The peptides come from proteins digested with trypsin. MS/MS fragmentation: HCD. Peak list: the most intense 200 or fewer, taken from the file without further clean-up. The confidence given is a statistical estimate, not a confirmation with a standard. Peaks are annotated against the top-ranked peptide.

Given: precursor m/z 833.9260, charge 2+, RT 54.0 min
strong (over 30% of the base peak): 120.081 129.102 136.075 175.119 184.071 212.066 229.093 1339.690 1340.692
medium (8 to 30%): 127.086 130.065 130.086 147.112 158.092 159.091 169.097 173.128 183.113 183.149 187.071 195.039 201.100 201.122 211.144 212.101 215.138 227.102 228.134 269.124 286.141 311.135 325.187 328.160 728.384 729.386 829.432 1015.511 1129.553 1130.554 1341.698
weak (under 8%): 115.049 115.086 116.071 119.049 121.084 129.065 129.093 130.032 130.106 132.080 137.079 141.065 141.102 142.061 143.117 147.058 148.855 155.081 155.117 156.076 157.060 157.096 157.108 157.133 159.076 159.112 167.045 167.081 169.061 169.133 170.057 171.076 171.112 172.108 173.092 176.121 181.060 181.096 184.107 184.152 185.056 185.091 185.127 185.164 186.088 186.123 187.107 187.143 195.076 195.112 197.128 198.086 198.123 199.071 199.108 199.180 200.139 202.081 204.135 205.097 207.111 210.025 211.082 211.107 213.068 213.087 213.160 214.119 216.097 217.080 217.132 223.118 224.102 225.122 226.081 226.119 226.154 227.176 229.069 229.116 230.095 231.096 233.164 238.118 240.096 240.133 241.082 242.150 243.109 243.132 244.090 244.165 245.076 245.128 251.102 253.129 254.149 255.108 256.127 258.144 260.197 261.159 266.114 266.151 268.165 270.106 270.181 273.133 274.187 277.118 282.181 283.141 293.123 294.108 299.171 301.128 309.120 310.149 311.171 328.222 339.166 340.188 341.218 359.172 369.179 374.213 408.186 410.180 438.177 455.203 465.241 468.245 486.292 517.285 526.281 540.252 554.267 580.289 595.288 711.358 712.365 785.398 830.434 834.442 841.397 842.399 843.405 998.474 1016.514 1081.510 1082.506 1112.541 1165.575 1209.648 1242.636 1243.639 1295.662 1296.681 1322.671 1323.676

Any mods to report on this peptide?
The answer is no.

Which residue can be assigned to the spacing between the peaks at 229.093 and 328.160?
With a residue mass of 99.068, valine (V) matches the gap of 99.067.

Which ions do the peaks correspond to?
y1 +R = 175.119, y2 +V = 274.187, y4 +GW = 517.285, y6 +PN = 728.384, y7 +T = 829.432, y8 +W = 1015.511, y9 +N = 1129.553, y10 +L = 1242.636, y11 +P = 1339.690, b2 +NN = 229.093, b3 +V = 328.160, y1-H2O = 157.108, y1-NH3 = 158.092, y6-NH3 = 711.358, y8-NH3 = 998.474, y11-NH3 = 1322.671, b2-H2O = 211.082, b2-NH3 = 212.066, b3-H2O = 310.149, b3-NH3 = 311.135, b4-NH3 = 408.186, a2 = 201.100, int. PNG = 269.124, int. NVP = 311.171, int. PLN = 325.187, int. PNGW = 455.203, int. PNGWV = 554.267, imm. W = 159.091, y1 iso1 = 176.121, b2-NH3 iso1 = 213.068, b2 iso1 = 230.095, y6-NH3 iso1 = 712.365, y6 iso1 = 729.386, y7 iso1 = 830.434, y8 iso1 = 1016.514, y9 iso1 = 1130.554, y10 iso1 = 1243.639, y11-NH3 iso1 = 1323.676, y11 iso1 = 1340.692, y11 iso2 = 1341.698

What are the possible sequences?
{"NNVPLNWTPNGWVR": "near certain, 99%"}

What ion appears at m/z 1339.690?
m/z 1339.690 is y11: the last 11 residues (PLNWTPNGWVR), charge 1+.

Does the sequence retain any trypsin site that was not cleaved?
There are none.

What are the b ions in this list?
b2 and b3.

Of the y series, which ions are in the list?
y1, y2, y4, y6, y7, y8, y9, y10 and y11.